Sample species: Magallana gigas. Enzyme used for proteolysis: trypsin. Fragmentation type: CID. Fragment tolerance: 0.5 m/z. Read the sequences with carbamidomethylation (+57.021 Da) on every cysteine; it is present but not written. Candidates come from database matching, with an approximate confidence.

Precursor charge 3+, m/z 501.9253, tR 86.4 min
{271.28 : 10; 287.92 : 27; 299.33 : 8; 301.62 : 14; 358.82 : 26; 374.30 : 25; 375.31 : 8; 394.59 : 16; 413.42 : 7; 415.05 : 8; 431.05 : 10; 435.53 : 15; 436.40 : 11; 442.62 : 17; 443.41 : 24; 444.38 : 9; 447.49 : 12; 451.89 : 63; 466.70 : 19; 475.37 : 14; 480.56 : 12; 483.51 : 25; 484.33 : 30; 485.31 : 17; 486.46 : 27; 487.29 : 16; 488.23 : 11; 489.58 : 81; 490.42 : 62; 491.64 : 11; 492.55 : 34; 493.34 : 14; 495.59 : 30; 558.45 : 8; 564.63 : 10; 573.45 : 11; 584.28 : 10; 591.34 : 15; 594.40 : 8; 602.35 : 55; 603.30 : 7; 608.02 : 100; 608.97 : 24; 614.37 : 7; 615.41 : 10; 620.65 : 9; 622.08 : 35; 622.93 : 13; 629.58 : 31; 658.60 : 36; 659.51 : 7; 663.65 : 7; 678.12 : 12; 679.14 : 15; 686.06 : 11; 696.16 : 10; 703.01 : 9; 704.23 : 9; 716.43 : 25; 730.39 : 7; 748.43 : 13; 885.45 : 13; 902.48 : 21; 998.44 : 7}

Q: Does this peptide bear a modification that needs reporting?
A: No modifications to list.

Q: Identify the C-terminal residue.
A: Residue: lysine (K).

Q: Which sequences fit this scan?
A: VCQTIWNGEGVIK
Conf.: secure, 99%

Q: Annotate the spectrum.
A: 716.43 [y7]; 358.82 [y7^2]; 703.01 [y12^2]; 573.45 [b10^2]; 584.28 [b5-H2O]; 451.89 [y8^2 or b7^2]; 602.35 [y6 or b5]; 885.45 [y8-NH3 or b7-NH3]; 902.48 [y8 or b7]

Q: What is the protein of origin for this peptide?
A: Small ribosomal subunit protein bS6m (A0A8W8J3G7), residues 25 to 37; number of other genes with the same peptide: 1.

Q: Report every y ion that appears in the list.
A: y7 and y12.

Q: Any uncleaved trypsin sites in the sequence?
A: It has none.